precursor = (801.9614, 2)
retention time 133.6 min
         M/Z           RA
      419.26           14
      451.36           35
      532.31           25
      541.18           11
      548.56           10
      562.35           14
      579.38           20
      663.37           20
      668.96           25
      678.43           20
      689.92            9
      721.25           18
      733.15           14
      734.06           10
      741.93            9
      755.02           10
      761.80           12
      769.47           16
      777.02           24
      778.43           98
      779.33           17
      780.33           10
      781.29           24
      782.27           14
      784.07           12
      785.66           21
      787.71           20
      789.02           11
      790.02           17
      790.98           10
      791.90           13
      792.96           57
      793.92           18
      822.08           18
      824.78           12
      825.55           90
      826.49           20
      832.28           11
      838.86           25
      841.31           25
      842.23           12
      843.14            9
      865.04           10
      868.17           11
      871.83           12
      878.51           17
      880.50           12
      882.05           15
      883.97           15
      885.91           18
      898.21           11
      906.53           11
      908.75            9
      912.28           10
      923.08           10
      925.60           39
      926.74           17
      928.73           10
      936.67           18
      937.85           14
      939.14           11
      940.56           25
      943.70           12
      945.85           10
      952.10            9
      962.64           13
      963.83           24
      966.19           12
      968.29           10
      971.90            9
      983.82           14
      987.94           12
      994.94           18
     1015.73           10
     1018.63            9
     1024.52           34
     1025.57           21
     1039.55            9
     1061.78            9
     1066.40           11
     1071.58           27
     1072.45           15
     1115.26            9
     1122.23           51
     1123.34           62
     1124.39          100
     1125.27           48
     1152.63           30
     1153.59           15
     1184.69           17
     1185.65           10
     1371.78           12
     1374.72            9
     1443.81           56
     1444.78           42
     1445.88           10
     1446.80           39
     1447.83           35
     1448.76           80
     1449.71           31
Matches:
#1 [TMTpro]-NIMDFVQK[TMTpro] [high]
Theoretical neutral mass: 1601.9096 Da | Precursor mass error: -0.9 ppm | Backbone bonds with an ion: 7 of 7 | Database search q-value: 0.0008 | Protein match: Tetraspanin-15 (TSPAN15, O95858) | Order taken from the database: none
Interpreted peaks: b_1 (419.26), y_1 (451.36), b_2 (532.31), y_2-17 (562.35), y_2 (579.38), b_3 (663.37), y_3 (678.43), b_4 (778.43), b_4 M+1 (779.33), parent-18^2+ (792.96), y_4 (825.55), y_4 M+1 (826.49), b_5 (925.60), b_5 M+1 (926.74), y_5 (940.56), b_6 (1024.52), b_6 M+1 (1025.57), y_6 (1071.58), y_6 M+1 (1072.45), b_7 (1152.63), b_7 M+1 (1153.59), y_7 (1184.69), y_7 M+1 (1185.65)

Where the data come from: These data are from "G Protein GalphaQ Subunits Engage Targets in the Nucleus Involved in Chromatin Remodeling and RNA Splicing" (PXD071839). Source species: Homo sapiens. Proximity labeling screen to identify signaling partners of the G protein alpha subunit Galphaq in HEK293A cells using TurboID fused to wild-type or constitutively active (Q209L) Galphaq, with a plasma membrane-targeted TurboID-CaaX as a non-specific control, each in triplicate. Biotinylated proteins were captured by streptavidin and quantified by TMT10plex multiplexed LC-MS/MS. The sample: strain: HEK293A; material: cells; extract: streptavidin pulldown of biotinylated proteins; multiplexed conditions: Galphaq(Q209L)-TurboID, Galphaq(wild type)-TurboID, TurboID-CaaX control. The proteins underwent trypsin digestion. Instrument: Orbitrap Fusion (fragmentation by CID). Fragments were measured at unit resolution, so match them within 0.5 m/z.